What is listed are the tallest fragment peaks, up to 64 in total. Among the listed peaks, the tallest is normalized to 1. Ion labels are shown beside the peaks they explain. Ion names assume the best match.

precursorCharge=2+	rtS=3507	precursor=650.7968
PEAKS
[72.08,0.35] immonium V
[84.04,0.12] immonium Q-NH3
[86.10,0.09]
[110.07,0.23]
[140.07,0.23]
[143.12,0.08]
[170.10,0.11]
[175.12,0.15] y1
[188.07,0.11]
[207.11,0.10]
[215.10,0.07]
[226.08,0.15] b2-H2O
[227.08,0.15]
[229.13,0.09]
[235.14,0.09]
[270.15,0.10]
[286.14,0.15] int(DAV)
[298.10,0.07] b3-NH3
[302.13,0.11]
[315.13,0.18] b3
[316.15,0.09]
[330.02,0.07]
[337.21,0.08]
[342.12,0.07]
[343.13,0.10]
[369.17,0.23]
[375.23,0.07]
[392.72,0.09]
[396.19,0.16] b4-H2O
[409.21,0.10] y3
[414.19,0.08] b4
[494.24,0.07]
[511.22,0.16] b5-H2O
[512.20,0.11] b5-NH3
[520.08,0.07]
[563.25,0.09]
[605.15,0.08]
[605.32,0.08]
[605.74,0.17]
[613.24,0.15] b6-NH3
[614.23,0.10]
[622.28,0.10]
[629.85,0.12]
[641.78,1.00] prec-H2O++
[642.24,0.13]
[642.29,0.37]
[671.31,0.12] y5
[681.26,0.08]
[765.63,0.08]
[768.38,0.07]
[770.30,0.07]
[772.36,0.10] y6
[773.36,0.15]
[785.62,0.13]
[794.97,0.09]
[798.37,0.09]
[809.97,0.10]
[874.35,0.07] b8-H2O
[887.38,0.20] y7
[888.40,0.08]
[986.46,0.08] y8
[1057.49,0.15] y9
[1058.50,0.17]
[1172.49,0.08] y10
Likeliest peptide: QDAVDTFDSFR
Assignment confidence: 99%
Mods: none | Chemical formula: C56H81N15O21 | Precursor error: +4.5 ppm | Intensity explained: 44% | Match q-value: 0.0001 | Source protein: Transporter (HFX_6293, I3RB05) | Residues: 5-15 | Taxon: Haloferax mediterranei | Order taken from the database: F7-D8, S9-F10

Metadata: Sample from Haloferax mediterranei ATCC 33500. Recorded for this sample: strain: R-4 (ATCC 33500); material: membrane fraction (detergent micelles); genotype: wild type; treatment: anaerobic with 50 mM nitrate (denitrifying); time: 6 days anaerobic incubation; medium: 20% salt water with 0.5% yeast extract; extract: Triton X-100 solubilised membrane proteins; method: reversed-phase peptide LC, positive ESI QTOF, Auto MS/MS. Proteolysis was carried out with trypsin. Fragmentation used: CID.